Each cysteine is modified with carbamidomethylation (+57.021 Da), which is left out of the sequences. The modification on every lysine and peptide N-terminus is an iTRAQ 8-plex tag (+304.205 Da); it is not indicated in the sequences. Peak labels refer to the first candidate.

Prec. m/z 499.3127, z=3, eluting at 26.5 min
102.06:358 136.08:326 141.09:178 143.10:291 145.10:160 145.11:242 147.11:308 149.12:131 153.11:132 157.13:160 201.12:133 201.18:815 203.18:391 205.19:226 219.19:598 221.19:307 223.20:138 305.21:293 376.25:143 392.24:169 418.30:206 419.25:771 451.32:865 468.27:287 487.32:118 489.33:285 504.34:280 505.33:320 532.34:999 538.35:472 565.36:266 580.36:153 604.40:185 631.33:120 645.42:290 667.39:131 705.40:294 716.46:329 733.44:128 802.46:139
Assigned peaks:
y1 451.32
y2 538.35
y3 667.39
b1 419.25
b2 532.34
b3 645.42
b4 716.46
a2 504.34
Imm-E 102.06
cleaved tag 305.21
Possible peptides:
  NLIALESK (confidence 99%)
Mass error: -4.6 ppm
Bond coverage: 7 of 7
From protein: Plasma membrane protein (MAE_61940, B0JKG2)
Protein positions: 121-128
Protein's organism: Microcystis aeruginosa
Stretches of unproven order: none

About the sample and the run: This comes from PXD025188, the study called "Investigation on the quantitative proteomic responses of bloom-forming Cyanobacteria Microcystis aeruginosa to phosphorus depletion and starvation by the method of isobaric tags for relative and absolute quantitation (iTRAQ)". Organism of origin: Microcystis aeruginosa. Sample conditions: strain: FACHB-905; material: cells; medium: BG-11 with varied phosphorus; time: 7 days; mixed conditions: phosphorus 5.4 mg/L (2 replicates), 0.054 mg/L (3 replicates), 0 mg/L (3 replicates); fraction: SCX fraction 7. The peptides result from digestion with trypsin. The fragmentation method was HCD, and the measurements were made on Q Exactive HF.